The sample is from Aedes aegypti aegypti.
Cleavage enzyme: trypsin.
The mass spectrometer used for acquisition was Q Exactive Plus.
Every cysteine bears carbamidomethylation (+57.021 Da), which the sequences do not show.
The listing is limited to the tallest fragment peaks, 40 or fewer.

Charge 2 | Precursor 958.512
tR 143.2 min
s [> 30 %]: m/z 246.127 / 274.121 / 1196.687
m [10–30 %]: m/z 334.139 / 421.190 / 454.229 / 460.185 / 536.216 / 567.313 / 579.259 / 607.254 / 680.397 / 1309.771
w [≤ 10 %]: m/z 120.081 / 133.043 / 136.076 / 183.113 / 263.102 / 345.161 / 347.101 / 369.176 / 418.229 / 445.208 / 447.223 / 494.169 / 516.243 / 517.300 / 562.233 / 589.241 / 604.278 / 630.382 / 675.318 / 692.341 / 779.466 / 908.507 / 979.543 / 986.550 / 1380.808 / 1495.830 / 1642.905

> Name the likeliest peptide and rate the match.
1. CLFDAIPINELIVEAAK: 99%

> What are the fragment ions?
1196.687 -> y(11); 246.127 -> a(2); 274.121 -> b(2); 607.254 -> b(5); 567.313 -> internal PINEL; 680.397 -> internal PINELI; 536.216 -> b(4); 421.190 -> b(3); 579.259 -> a(5); 334.139 -> internal FDA; 1309.771 -> y(12); 454.229 -> internal PINE; 120.081 -> imm F; 517.300 -> y(5); 447.223 -> internal LFDA; 133.043 -> a(1); 630.382 -> y(6); 1495.830 -> y(14); 986.550 -> y(9); 418.229 -> y(4); 1642.905 -> y(15); 1380.808 -> y(13); 263.102 -> internal FD; 589.241 -> b(5)-H2O

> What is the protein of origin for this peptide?
AAEL008640-PA (AaeL_AAEL008640, Q16Y73), residues 250 to 266.

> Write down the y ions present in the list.
y4, y5, y6, y9, y11, y12, y13, y14 and y15.